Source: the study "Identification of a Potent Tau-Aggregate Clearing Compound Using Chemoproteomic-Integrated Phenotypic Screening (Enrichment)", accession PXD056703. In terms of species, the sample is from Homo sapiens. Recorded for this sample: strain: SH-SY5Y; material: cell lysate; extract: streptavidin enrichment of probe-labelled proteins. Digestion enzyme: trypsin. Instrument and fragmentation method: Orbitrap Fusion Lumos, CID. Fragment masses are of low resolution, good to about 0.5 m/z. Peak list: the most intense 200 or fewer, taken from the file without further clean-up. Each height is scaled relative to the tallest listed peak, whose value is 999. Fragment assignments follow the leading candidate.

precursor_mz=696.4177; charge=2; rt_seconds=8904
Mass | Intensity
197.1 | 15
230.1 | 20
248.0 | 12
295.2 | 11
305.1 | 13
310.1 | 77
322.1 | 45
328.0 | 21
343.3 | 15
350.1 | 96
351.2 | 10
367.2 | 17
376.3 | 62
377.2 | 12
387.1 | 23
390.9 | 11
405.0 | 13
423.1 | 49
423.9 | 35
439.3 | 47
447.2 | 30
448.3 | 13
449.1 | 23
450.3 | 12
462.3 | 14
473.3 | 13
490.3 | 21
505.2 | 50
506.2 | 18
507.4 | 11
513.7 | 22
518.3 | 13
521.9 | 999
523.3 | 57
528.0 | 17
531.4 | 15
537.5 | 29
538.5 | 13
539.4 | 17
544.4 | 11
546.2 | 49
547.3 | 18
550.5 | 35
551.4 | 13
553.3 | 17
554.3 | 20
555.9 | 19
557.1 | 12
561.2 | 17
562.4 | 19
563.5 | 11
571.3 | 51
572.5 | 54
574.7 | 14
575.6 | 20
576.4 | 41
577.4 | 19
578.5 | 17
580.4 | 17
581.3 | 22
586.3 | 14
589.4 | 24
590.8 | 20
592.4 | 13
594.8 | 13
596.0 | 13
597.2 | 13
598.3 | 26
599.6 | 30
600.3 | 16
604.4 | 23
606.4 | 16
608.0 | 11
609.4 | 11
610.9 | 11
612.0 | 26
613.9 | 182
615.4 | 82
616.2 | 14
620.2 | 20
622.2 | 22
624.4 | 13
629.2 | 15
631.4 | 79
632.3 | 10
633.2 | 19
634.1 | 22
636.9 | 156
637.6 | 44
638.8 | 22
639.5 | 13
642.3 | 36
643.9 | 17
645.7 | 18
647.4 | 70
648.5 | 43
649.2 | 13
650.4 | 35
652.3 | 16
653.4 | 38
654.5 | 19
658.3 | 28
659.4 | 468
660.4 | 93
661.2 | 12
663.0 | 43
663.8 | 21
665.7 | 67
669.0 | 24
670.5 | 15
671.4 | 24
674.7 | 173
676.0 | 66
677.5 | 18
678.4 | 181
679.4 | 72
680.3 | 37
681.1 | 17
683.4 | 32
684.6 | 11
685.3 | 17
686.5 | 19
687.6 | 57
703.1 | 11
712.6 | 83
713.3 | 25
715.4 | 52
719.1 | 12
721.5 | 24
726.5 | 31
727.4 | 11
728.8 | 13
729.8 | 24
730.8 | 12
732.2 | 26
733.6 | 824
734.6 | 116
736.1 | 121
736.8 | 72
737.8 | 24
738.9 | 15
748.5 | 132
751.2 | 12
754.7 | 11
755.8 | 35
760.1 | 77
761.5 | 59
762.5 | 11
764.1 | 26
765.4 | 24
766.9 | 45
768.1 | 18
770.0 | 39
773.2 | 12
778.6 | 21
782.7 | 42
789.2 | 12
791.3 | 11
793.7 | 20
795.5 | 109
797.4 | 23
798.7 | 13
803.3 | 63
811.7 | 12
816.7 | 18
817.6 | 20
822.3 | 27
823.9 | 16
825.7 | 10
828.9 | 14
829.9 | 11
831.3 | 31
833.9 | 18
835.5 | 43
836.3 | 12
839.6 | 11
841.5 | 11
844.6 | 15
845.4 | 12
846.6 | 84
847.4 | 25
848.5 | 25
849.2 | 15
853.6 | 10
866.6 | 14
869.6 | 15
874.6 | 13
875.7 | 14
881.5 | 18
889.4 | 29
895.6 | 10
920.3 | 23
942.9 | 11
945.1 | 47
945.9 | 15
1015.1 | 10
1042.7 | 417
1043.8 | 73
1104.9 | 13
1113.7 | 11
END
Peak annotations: 523.3 y2, 733.6 y4, 846.6 y5, 1042.7 y7, 521.9 y7++, 615.4 y8++, 350.1 b2, 447.2 b3, 546.2 b4, 659.4 b5, 613.9 b8++, 322.1 a2, 351.2 b2 isotope, 547.3 b4 isotope, 660.4 b5 isotope, 734.6 y4 isotope, 847.4 y5 isotope, 1043.8 y7 isotope
Ranked matches: {"YWPVIPLK(+229.16)F": "almost certain, 99%"}
Modifications: a TMT 6/10/11-plex tag on K8
Precursor mass error: -0.5 ppm
Explained intensity: 42%
Cleavages seen: 7 of 8
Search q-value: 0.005
Protein: Gem-associated protein 8 (GEMIN8, Q9NWZ8)
Species: Homo sapiens